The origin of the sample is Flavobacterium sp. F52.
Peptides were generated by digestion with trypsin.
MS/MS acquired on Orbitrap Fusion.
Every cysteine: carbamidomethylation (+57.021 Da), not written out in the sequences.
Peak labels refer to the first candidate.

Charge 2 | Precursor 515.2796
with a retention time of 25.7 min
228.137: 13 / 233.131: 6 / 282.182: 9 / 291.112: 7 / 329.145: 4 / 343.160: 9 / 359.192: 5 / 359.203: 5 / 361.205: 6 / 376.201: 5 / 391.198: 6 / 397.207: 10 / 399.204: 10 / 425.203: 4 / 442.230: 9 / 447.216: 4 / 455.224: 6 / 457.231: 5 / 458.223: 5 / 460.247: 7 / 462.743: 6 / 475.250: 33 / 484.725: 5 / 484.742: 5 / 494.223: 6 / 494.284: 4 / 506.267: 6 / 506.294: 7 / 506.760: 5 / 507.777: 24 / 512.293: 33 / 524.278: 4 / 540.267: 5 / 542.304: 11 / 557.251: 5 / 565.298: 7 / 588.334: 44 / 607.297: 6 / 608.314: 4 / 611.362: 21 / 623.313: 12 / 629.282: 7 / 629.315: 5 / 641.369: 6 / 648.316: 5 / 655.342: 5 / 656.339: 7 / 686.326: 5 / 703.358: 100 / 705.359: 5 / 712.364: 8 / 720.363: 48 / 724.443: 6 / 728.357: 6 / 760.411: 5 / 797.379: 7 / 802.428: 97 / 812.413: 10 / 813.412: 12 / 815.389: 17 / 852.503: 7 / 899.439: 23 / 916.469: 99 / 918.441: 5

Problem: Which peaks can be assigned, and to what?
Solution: {"b2": 228.137, "internal NVD": 329.145, "internal DLN": 343.160, "y3": 361.205, "b4-NH3": 425.203, "b4": 442.230, "y4-NH3": 458.223, "y4": 475.250, "parent-NH3^2": 506.760, "y5": 588.334, "y6-NH3": 686.326, "y6": 703.358, "y7": 802.428, "y8-NH3": 899.439, "y8": 916.469}

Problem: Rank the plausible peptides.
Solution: {"INVDLNVDK": "99%"}

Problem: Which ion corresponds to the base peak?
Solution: Assignment for m/z 703.358: y6, i.e. the last 6 residues (DLNVDK), charge 1+.

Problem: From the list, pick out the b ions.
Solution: b2 and b4.

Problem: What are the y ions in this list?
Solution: y3, y4, y5, y6, y7 and y8.

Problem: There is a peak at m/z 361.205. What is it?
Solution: The m/z 361.205 peak is y3, meaning the last 3 residues (VDK), charge 1+.